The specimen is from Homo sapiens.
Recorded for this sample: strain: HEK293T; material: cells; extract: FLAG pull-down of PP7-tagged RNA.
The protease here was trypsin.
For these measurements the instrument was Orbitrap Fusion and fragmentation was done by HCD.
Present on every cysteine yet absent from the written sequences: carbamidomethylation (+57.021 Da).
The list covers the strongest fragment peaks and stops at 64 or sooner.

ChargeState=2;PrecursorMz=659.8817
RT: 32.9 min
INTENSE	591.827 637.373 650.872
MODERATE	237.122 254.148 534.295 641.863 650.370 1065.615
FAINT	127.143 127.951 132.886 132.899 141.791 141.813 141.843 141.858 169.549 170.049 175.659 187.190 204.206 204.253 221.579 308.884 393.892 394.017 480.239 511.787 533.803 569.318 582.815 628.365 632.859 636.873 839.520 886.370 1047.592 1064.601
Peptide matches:
1. SR(+10)PETGR(+10)PR(+10)PK(+8): 55%
2. other: 45%
Fragment assignments:
y7 839.520
y9 +PE 1065.615
b2 +SR(+10) 254.148
b4 +PE 480.239
b9^2 534.295
b2-NH3 237.122
precursor-H2O^2 650.872